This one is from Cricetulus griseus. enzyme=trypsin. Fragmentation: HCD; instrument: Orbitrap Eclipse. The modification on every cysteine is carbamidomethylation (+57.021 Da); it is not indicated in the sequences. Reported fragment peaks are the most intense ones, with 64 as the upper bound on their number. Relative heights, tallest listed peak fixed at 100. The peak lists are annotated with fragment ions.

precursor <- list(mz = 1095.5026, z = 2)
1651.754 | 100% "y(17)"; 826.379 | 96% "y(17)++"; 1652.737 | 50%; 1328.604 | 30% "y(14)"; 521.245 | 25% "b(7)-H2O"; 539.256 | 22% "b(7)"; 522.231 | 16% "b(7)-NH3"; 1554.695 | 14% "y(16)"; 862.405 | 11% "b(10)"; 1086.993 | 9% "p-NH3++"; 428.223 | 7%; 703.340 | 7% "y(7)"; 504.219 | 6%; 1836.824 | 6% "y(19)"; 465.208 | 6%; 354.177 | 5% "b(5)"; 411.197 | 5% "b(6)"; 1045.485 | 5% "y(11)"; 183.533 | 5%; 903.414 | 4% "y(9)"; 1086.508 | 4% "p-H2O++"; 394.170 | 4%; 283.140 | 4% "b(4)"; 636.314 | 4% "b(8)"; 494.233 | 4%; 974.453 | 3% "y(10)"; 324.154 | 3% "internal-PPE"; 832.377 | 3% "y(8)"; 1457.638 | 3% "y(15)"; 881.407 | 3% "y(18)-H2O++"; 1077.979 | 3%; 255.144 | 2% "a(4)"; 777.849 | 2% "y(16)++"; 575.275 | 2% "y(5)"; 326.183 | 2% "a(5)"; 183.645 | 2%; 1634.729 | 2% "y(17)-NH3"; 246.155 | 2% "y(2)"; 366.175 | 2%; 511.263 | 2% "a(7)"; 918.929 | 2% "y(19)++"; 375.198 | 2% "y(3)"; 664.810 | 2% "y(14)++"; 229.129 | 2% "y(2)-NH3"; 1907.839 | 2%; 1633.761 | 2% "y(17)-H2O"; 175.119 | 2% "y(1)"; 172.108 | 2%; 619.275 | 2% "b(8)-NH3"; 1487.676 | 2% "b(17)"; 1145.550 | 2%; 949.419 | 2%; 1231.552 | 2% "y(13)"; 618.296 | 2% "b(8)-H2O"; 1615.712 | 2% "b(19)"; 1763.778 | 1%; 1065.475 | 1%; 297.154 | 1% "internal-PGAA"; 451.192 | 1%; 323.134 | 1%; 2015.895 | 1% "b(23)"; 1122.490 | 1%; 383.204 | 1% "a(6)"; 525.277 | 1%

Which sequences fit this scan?
GPGAAGQPPEPGEAAAEGAAEEAR
Conf.: 0.99

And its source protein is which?
Golgi resident protein GCP60 (A0A8C2LIF3), residues 47 to 70.